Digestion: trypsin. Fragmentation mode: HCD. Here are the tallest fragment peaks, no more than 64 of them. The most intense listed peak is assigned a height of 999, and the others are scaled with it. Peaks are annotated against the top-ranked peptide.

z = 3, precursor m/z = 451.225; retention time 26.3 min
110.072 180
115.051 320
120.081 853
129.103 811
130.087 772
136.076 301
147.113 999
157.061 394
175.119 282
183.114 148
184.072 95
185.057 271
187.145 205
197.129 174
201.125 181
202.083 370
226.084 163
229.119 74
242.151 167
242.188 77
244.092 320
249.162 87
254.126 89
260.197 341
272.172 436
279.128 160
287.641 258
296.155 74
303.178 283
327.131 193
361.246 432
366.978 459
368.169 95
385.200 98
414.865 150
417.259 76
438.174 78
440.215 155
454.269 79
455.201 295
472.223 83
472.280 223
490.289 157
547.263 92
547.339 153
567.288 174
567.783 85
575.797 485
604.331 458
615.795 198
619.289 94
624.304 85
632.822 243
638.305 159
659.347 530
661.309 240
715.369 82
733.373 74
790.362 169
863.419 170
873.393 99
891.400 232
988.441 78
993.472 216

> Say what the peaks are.
- 147.113: y1
- 120.081: Imm-F
- 129.103: y1-H2O
- 130.087: y1-NH3
- 575.797: y9++
- 604.331: y5
- 361.246: y3
- 202.083: b2
- 260.197: y2
- 244.092: internal EN
- 455.201: b4-NH3
- 185.057: b2-NH3
- 632.822: y10++
- 472.280: y4-H2O
- 567.288: y9-NH3++
- 863.419: y7-NH3
- 226.084: internal EN-H2O
- 490.289: y4
- 184.072: b2-H2O
- 619.289: b5
- 547.263: internal NRFE
- 624.304: y10-NH3++
- 472.223: b4
- 715.369: y6-H2O
- 242.188: y2-H2O
- 733.373: y6

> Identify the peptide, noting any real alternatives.
- SNNRFENETIK | 99%

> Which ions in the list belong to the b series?
b2, b4 and b5.

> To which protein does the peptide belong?
Bone morphogenetic protein 5 (BMP5, P22003), residues 205 to 215.

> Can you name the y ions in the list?
y1, y2, y3, y4, y5, y6, y9 and y10.

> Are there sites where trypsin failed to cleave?
Cleavage did not occur after R4; the total is 1.